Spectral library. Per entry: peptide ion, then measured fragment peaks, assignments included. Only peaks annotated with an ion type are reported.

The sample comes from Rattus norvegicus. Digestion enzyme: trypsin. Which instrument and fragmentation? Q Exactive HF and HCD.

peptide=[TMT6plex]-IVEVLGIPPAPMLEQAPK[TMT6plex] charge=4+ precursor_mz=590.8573
101.072	116 (imm(Q));
102.055	265 (imm(E));
104.054	132 (imm(M));
230.170	382 (tag ion);
237.169	210 (y(2)²⁺);
266.148	108 (internal-PPA);
343.255	216 (b(1));
376.276	999 (y(1));
473.330	725 (y(2));
494.243	105 (internal-PPAPM);
571.369	199 (b(3));
607.333	109 (internal-PPAPML);
670.437	338 (b(4));
704.398	256 (y(11)²⁺);
783.521	125 (b(5));
840.536	601 (b(6))
Confidence in the match: almost certain, 99%

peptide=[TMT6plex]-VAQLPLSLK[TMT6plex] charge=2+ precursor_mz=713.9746
101.071	64 (imm(Q));
230.170	801 (tag ion);
301.243	253 (a(1));
329.239	384 (b(1));
372.281	44 (a(2));
376.276	511 (y(1));
400.277	291 (b(2));
489.361	158 (y(2));
500.342	86 (a(3));
528.333	718 (b(3));
576.396	200 (y(3));
613.424	156 (a(4));
641.420	709 (b(4));
689.478	64 (y(4));
705.460	117 (parent-NH3²⁺);
786.536	999 (y(5));
851.556	64 (b(6));
899.625	206 (y(6));
938.586	71 (b(7));
1010.656	35 (y(7)-NH3);
1027.668	84 (y(7));
1098.707	266 (y(8))
Confidence in the match: almost certain, 99%

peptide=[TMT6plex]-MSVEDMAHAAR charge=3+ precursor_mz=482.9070
102.056	136 (imm(E));
104.053	216 (imm(M));
110.072	999 (imm(H));
158.092	62 (y(1)-NH3);
175.119	414 (y(1));
227.631	143 (y(4)²⁺);
230.170	613 (tag ion);
263.150	60 (y(5)²⁺);
317.197	262 (y(3));
420.252	40 (a(2));
448.245	260 (b(2));
454.254	209 (y(4));
525.292	187 (y(5));
547.307	129 (b(3));
676.353	76 (b(4));
771.351	57 (y(7));
791.383	391 (b(5));
922.413	77 (b(6))
Confidence in the match: almost certain, 99%

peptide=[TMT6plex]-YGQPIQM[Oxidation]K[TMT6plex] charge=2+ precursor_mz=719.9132
230.171	151 (tag ion);
365.239	31 (a(1));
376.275	52 (y(1));
393.235	53 (b(1));
450.257	24 (b(2));
459.318	22 (y(2)-CH4SO);
550.324	38 (a(3));
578.314	127 (b(3));
587.374	21 (y(3)-CH4SO);
687.913	999 (parent-CH4SO²⁺);
711.402	19 (parent-NH3²⁺);
760.456	13 (a(5));
788.455	23 (b(5));
797.508	95 (y(5)-CH4SO);
861.507	36 (y(5));
916.507	31 (b(6));
982.591	33 (y(7)-CH4SO);
1046.591	21 (y(7))
Confidence in the match: almost certain, 99%

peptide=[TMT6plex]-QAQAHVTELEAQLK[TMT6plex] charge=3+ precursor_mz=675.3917
101.071	53 (imm(Q));
102.056	43 (imm(E));
110.072	595 (imm(H));
230.171	453 (tag ion);
231.100	32 (internal-TE);
243.136	37 (internal-EL);
344.185	48 (internal-TEL);
358.233	45 (b(1));
376.276	821 (y(1));
383.214	999 (b(5)²⁺);
432.749	369 (b(6)²⁺);
474.268	220 (b(7)-H2O²⁺);
483.273	363 (b(7)²⁺);
489.361	418 (y(2));
529.325	35 (a(3));
538.789	396 (b(8)-H2O²⁺);
547.794	651 (b(8)²⁺);
557.325	137 (b(3));
595.336	42 (b(9)-H2O²⁺);
600.388	119 (y(3)-NH3);
604.335	279 (b(9)²⁺);
617.420	328 (y(3));
628.363	522 (b(4));
668.859	327 (b(10)²⁺);
688.457	537 (y(4));
704.376	139 (b(11)²⁺);
765.422	240 (b(5));
768.406	65 (b(12)²⁺);
800.476	43 (y(5)-NH3);
817.501	410 (y(5));
864.494	92 (b(6));
930.584	205 (y(6));
1059.628	114 (y(7));
1160.676	259 (y(8))
Confidence in the match: almost certain, 99%